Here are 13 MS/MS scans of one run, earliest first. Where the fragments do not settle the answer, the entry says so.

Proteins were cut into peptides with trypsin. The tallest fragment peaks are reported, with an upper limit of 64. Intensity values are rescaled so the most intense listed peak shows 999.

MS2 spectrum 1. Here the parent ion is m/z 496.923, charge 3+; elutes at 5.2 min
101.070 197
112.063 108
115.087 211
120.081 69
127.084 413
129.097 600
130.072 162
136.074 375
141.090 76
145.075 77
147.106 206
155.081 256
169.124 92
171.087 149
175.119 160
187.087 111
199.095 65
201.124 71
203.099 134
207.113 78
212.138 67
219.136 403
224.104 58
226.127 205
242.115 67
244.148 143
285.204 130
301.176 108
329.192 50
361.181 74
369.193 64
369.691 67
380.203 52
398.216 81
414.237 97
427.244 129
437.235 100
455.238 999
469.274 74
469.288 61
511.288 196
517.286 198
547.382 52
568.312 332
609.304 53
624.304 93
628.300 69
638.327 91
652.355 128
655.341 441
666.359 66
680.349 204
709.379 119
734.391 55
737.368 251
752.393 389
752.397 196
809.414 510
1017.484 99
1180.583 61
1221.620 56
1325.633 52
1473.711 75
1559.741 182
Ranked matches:
1. WPLPWGHGASQPR: 40%
What each peak is: y1 175.119; y7 752.393; y8 809.414; b5 680.349; b6 737.368; b11++ 609.304; immonium Q 101.070

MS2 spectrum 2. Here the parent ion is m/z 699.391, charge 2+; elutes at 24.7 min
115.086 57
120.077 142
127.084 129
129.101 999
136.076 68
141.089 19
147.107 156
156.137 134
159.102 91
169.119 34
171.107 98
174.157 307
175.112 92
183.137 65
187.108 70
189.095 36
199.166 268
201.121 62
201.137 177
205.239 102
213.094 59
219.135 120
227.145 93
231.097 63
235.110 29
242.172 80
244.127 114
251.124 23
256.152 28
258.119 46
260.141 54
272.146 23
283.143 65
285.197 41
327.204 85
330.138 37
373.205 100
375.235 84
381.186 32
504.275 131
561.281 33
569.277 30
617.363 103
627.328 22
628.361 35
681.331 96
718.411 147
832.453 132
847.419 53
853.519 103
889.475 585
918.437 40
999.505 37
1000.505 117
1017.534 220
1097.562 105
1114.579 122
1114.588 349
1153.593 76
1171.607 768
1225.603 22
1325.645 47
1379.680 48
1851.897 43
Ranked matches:
1. IIGPQGNTIESIR: 99%
What each peak is: y3 375.235; y4 504.275; y5 617.363; y6 718.411; y7 832.453; y8 889.475; y9 1017.534; y10 1114.588; y11 1171.607; y9-NH3 1000.505; y10-NH3 1097.562; y11-H2O 1153.593; int. GPQ 283.143

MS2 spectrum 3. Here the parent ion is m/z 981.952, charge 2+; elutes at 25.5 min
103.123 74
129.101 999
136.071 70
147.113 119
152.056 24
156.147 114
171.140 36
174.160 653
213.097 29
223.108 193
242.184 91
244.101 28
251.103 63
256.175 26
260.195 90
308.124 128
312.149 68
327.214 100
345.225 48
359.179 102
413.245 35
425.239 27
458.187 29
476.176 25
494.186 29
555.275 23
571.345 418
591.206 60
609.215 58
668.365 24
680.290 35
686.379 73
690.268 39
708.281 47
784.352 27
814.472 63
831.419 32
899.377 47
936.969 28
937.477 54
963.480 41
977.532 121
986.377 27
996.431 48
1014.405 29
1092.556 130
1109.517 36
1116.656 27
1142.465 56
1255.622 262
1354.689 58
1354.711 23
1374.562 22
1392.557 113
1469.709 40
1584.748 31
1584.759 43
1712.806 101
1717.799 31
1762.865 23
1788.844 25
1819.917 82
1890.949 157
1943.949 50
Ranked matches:
1. SYGADDVYDYKDPDVIK: 99%
What each peak is: y1 147.113; y2 260.195; y5 571.345; y6 686.379; y7 814.472; y8 977.532; y9 1092.556; y10 1255.622; y11 1354.689; y12 1469.709; y13 1584.748; y15 1712.806; b2 251.103; b3 308.124; b5 494.186; b6 609.215; b7 708.281; b9 986.377; b12 1392.557; y1-H2O 129.101; y2-H2O 242.184; y6-H2O 668.365; y13-NH3++ 784.352; b5-H2O 476.176; b6-H2O 591.206; b7-H2O 690.268; b12-H2O 1374.562; a2 223.108; a7 680.290; int. PDVI 425.239

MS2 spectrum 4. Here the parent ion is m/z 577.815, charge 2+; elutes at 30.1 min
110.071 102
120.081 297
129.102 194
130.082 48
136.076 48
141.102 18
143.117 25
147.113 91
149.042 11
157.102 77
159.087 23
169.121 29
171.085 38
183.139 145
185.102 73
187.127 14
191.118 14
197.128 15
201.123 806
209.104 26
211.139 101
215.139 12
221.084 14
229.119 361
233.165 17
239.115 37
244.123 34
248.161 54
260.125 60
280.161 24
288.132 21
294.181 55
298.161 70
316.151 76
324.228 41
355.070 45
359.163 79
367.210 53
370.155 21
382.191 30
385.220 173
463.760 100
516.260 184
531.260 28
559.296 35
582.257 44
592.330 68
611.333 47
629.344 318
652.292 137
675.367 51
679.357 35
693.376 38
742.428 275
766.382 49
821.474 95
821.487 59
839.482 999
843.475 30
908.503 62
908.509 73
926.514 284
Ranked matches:
1. DLSPLLMHTK: 99%
What each peak is: y1 147.113; y2 248.161; y3 385.220; y4 516.260; y5 629.344; y6 742.428; y7 839.482; y8 926.514; y8++ 463.760; b2 229.119; b3 316.151; y1-H2O 129.102; y3-H2O 367.210; y5-H2O 611.333; y7-H2O 821.474; y8-H2O 908.503; a2 201.123; int. HT 239.115; int. PLL 324.228; int. MHT 370.155; int. LMH 382.191; int. PLLMH 592.330; int. PLLMHT 693.376; immonium H 110.071

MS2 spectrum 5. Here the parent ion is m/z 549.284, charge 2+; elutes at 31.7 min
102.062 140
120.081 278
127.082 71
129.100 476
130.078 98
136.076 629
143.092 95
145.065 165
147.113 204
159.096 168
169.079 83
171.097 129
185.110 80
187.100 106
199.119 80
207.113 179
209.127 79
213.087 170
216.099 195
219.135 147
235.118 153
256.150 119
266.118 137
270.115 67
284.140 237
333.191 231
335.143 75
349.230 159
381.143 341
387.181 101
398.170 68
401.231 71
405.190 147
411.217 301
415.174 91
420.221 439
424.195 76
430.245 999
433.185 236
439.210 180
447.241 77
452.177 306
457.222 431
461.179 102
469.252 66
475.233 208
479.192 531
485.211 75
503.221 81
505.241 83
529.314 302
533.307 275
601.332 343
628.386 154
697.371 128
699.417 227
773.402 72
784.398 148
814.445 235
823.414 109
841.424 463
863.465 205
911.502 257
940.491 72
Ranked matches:
1. EGPDAVVPWK: 99%
What each peak is: y1 147.113; y2 333.191; y3 430.245; y4 529.314; y5 628.386; y6 699.417; y7 814.445; y8 911.502; b4-H2O 381.143; b5-H2O 452.177

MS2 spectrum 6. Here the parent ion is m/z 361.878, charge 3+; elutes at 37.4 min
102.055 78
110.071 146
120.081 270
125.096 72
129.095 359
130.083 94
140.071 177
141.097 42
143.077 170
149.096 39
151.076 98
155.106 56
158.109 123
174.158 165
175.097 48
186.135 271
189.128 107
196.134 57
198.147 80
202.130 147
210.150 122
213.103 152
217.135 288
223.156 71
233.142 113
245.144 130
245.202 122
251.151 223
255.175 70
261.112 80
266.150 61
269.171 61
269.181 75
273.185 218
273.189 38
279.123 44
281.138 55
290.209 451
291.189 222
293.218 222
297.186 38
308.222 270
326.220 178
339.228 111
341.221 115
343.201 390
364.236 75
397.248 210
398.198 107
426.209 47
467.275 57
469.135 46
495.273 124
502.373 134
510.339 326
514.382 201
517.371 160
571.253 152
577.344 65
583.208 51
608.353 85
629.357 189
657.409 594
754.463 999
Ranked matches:
1. ETVPFLHLK: 95%
What each peak is: y3 397.248; y4 510.339; y5 657.409; y6 754.463; a1 102.055; int. LHL 364.236; int. PFLH 495.273; int. PFLHL 608.353; immonium H 110.071; immonium F 120.081

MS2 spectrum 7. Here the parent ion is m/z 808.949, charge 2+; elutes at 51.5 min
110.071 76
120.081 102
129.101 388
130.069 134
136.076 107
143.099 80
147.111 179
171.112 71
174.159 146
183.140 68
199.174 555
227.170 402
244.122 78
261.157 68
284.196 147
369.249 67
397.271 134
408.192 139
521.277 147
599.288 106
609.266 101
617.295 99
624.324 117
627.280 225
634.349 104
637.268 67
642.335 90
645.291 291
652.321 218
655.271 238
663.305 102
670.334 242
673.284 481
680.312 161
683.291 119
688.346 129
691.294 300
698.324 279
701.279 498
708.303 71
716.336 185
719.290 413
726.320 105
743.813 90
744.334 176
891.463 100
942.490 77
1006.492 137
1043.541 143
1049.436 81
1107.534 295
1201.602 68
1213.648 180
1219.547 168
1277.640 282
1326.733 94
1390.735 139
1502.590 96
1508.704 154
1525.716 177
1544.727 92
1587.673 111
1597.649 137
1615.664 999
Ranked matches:
1. LIIGLTDQELLM(+15.99)NK: 90%
What each peak is: y1 147.111; y2 261.157; y3 408.192; y4 521.277; y7 891.463; y8 1006.492; y9 1107.534; y11 1277.640; y12 1390.735; y1-H2O 129.101; y8-CH4SO 942.490; y9-CH4SO 1043.541; y11-CH4SO 1213.648; y12-CH4SO 1326.733

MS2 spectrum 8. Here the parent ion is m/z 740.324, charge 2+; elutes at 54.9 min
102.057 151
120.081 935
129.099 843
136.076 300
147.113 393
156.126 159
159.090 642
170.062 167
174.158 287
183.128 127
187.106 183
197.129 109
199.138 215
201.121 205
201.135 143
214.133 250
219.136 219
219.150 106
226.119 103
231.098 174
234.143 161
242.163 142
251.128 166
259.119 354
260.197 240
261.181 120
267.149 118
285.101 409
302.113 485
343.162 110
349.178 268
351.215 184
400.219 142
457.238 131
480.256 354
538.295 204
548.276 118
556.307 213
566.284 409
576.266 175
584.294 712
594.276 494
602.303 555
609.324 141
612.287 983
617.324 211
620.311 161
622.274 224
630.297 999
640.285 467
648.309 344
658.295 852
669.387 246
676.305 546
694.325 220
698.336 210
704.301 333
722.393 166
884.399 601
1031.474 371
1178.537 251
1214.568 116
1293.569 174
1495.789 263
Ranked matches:
1. WDFFGESYVDSK: 99%
What each peak is: y1 147.113; y2 234.143; y3 349.178; y6 698.336; y8 884.399; y9 1031.474; y10 1178.537; y11 1293.569; b2 302.113; y5-NH3 594.276; immonium E 102.057; immonium F 120.081; immonium Y 136.076; immonium W 159.090

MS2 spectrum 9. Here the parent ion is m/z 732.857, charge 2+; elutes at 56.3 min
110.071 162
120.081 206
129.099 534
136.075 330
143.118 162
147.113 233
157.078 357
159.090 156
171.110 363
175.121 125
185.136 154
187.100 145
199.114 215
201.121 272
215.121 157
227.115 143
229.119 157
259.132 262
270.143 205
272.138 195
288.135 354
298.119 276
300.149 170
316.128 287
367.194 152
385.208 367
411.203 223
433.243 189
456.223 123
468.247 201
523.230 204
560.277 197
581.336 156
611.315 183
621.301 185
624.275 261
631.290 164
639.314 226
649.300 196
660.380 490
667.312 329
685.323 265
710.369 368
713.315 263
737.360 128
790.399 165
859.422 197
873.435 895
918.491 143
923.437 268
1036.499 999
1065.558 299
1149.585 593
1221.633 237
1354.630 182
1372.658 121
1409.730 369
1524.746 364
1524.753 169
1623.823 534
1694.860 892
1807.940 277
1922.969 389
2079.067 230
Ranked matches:
1. EWLYYELTGYK: 99%
What each peak is: y1 147.113; y3 367.194; y4 468.247; y5 581.336; y6 710.369; y7 873.435; y8 1036.499; y9 1149.585; b2 316.128; b2-H2O 298.119; b3-H2O 411.203; a2 288.135; immonium Y 136.075; immonium W 159.090

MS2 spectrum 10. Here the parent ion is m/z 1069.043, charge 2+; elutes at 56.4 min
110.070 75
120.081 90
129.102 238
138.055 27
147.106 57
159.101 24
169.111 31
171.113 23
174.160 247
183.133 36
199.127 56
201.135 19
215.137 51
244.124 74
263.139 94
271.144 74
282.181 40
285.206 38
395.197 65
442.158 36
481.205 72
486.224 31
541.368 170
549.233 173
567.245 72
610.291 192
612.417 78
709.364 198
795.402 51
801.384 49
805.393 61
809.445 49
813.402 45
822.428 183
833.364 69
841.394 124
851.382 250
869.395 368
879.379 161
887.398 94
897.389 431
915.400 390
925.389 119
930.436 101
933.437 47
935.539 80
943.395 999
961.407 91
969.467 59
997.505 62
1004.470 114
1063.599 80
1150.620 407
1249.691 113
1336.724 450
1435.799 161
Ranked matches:
1. LEENSEVSVSQLIVGSSGFR: 90%
What each peak is: y6 610.291; y7 709.364; y9 935.539; y10 1063.599; y11 1150.620; y12 1249.691; y13 1336.724; y14 1435.799; b4 486.224; b9-H2O 969.467; a2 215.137; immonium F 120.081

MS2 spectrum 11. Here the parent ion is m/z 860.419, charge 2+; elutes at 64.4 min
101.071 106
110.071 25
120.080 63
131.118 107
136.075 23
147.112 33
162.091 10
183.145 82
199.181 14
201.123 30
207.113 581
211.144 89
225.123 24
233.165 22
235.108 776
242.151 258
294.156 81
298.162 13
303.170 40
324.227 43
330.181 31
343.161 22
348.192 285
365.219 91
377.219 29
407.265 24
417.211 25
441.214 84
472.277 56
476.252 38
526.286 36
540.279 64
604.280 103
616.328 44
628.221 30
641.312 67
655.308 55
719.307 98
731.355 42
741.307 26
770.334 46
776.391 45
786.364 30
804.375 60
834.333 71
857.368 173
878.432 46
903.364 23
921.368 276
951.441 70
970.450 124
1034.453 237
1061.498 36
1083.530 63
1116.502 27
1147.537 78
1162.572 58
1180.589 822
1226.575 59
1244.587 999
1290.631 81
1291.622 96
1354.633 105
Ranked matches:
1. SFLQPLLSDDYFM(+15.99)K: 99%
What each peak is: y1 147.112; y3 441.214; y4 604.280; y5 719.307; y6 834.333; y7 921.368; y8 1034.453; y9 1147.537; y10 1244.587; b2 235.108; b3 348.192; b4 476.252; y3-CH4SO 377.219; y4-CH4SO 540.279; y5-CH4SO 655.308; y6-CH4SO 770.334; y7-CH4SO 857.368; y7-H2O 903.364; y8-CH4SO 970.450; y9-CH4SO 1083.530; y10-CH4SO 1180.589; y10-H2O 1226.575; y11-H2O 1354.633; b3-H2O 330.181; a2 207.113; int. LS 201.123; int. PL 211.144; int. LQ 242.151; int. PLL 324.227; int. PLLSD 526.286; int. PLLSDD 641.312; immonium Q 101.071; immonium F 120.080; immonium Y 136.075

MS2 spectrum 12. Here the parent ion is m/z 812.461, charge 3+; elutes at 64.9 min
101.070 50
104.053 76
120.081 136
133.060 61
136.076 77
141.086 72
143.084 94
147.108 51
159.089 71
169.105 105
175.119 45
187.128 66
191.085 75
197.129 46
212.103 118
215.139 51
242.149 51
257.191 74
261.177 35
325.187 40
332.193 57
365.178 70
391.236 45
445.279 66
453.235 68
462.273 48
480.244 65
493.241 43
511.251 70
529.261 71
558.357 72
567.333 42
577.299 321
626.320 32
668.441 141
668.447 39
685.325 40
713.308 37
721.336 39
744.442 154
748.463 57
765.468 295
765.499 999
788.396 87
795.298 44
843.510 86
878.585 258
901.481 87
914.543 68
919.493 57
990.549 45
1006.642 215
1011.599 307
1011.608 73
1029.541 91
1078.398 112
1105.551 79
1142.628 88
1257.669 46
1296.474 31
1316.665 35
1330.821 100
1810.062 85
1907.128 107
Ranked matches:
1. ELGTQPPPVADPNLQLPPVILAR: 90%
What each peak is: y1 175.119; y6 668.447; y7 765.499; y8 878.585; y9 1006.642; y12 1330.821; y17 1810.062; y18 1907.128; b5 529.261; b6 626.320; b9 919.493; b11 1105.551; b13 1316.665; b5-H2O 511.251; b9-H2O 901.481; a2 215.139; int. PNL 325.187; int. PPPV 391.236; int. PPPVA 462.273; int. PPVAD 480.244; int. PPPVAD 577.299; immonium Q 101.070

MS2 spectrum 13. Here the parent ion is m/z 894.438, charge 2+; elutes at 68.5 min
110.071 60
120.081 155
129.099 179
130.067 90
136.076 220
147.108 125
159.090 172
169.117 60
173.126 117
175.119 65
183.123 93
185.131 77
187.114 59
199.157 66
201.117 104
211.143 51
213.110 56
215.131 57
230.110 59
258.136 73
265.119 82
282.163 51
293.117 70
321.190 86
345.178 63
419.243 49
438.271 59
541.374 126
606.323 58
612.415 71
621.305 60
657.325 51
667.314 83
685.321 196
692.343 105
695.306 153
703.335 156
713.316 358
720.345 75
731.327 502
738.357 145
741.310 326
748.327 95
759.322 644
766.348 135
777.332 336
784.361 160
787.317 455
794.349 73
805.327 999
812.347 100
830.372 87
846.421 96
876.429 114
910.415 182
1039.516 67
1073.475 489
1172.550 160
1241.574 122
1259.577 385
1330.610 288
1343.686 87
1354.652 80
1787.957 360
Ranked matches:
1. LSSGLASVYSMASDMIR: 99%
What each peak is: y1 175.119; y3 419.243; y5 621.305; y6 692.343; y8 910.415; y9 1073.475; y10 1172.550; y11 1259.577; y12 1330.610; b4 345.178; y11-H2O 1241.574; a2 173.126; immonium Y 136.076